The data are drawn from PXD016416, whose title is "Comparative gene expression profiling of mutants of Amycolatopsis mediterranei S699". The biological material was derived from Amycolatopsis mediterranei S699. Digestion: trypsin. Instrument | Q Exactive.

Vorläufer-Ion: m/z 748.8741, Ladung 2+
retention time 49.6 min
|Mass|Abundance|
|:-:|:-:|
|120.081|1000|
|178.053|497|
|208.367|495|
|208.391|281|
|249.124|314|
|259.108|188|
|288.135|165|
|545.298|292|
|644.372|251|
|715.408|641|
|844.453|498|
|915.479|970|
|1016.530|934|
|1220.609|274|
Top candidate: EFGFTAEAVVEAAR (confident)
Elemental formula: C67H101N17O22; Precursor error: +2.0 ppm; Intensity explained: 79%; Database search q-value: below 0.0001; Taxon: Amycolatopsis mediterranei; Order not shown by the fragments: E1-F2, G3-F4, V10-R14
Interpreted peaks: imm F = 120.08 | a2 = 249.12 | b2-H2O = 259.11 | y5 = 545.30 | y6 = 644.37 | y7 = 715.41 | y8 = 844.45 | y9 = 915.48 | y10 = 1016.53 | y12 = 1220.61